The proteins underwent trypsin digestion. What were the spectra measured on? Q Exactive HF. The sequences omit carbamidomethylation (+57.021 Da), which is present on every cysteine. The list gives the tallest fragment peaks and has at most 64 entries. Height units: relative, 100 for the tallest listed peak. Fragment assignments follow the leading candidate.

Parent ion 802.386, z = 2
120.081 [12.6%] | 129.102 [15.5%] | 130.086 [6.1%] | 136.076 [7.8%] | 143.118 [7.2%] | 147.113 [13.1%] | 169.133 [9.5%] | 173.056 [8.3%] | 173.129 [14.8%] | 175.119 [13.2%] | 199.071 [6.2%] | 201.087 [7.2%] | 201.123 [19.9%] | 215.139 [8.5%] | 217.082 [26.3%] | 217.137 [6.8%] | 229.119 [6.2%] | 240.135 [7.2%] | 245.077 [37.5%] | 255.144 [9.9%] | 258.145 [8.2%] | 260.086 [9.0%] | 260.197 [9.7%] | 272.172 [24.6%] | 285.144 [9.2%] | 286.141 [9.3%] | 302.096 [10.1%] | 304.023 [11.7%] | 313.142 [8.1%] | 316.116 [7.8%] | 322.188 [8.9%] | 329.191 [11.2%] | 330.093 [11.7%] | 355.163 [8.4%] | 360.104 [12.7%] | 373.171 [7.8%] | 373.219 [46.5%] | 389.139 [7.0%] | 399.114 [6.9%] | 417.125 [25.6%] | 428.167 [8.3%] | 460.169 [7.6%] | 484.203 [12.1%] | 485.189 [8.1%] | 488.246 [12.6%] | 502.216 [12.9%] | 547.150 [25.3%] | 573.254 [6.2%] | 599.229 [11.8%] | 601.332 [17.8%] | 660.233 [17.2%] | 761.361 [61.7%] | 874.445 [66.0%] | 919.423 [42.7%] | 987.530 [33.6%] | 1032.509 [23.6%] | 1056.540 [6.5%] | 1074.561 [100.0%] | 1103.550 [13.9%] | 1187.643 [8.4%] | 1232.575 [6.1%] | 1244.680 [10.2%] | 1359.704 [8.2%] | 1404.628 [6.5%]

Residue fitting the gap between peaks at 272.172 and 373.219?
It works out to 101.047, which fits threonine (T) (residue mass 101.048).

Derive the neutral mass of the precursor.
Mass (neutral) 1602.757 Da, computed as (m/z − 1.00728) × 2.

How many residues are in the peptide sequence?
Residues: 14.

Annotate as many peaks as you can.
175.119 (y1 +R), 272.172 (y2 +P), 373.219 (y3 +T), 488.246 (y4 +D), 601.332 (y5 +L), 761.361 (y6 +C), 874.445 (y7 +L), 987.530 (y8 +L), 1074.561 (y9 +S), 1187.643 (y10 +L), 1359.704 (y12 +N(+0.98)G), 245.077 (b2 +DE), 360.104 (b3 +N(+0.98)), 417.125 (b4 +G), 255.144 (y2-NH3), 399.114 (b4-H2O), 599.229 (b6-H2O), 217.082 (a2), 173.056 (int(N(+0.98)G)), 173.129 (int(LS-CO)), 201.123 (int(LS)), 229.119 (int(LD)), 240.135 (int(GLS-H2O)), 258.145 (int(GLS)), 286.141 (int(N(+0.98)GL)), 302.096 (int(EN(+0.98)G)), 373.171 (int(N(+0.98)GLS))

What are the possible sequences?
DEN(+0.98)GLSLLCLDTPR
ID confidence: confident, 99%

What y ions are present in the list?
y1, y2, y3, y4, y5, y6, y7, y8, y9, y10 and y12.

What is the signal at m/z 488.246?
mz=488.246; ion=y4; description=the last 4 residues (DTPR), charge 1+